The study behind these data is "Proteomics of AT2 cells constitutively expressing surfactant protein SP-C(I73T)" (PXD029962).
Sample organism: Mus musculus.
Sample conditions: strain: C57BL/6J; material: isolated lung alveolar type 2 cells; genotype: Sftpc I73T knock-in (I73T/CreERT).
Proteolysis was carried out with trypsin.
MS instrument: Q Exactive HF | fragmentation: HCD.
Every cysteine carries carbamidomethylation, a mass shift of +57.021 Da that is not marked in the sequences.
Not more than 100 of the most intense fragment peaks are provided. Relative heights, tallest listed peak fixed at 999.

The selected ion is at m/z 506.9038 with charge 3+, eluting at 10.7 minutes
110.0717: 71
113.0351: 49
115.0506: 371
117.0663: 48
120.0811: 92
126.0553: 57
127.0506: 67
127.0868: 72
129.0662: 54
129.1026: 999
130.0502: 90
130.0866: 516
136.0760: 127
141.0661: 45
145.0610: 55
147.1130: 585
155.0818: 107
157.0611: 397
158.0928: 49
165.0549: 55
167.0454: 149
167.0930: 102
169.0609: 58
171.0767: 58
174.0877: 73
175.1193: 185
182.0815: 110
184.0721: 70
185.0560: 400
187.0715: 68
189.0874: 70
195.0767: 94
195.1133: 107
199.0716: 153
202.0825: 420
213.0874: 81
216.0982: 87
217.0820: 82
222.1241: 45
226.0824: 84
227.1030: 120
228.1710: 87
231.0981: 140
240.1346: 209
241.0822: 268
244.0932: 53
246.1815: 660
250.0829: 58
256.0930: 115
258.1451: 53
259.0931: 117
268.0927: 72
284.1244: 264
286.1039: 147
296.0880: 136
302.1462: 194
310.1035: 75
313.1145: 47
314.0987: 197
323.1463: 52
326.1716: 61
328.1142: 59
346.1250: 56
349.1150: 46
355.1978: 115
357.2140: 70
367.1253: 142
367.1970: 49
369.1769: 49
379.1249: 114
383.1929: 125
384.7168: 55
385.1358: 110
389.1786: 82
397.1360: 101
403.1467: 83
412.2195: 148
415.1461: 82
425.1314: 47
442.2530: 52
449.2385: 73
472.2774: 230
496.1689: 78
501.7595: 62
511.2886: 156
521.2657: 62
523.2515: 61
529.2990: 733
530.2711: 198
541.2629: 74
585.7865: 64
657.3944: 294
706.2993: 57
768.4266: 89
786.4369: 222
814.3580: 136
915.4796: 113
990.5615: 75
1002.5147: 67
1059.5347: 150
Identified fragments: 129.1026 is y1-H2O | 130.0866 is y1-NH3 | 147.1130 is y1 | 174.0877 is a2 | 184.0721 is b2-H2O | 185.0560 is b2-NH3 | 202.0825 is b2 | 228.1710 is y2-H2O | 246.1815 is y2 | 284.1244 is int(GPE) | 313.1145 is b3-H2O | 314.0987 is b3-NH3 | 326.1716 is int(PEV) | 328.1142 is int(SEE-H2O) | 346.1250 is int(SEE) | 357.2140 is y3-H2O | 383.1929 is int(GPEV) | 384.7168 is y7-H2O++ | 403.1467 is int(EEGS) | 412.2195 is int(EKGP) | 449.2385 is y8-H2O++ | 472.2774 is y4 | 501.7595 is y9++ | 511.2886 is y5-H2O | 521.2657 is y10-H2O++ | 529.2990 is y5 | 530.2711 is y10++ | 585.7865 is y11-H2O++ | 657.3944 is y6 | 768.4266 is y7-H2O | 786.4369 is y7 | 915.4796 is y8 | 1002.5147 is y9 | 1059.5347 is y10
Likeliest peptide: SNEEGSEEKGPEVK - 0.99
Modified residues: none
Molecular formula: C61H99N17O28
Calculated mass: 1517.6845 Da
Intensity explained: 53%
Residues whose order the peaks leave open: S1-N2, P11-E12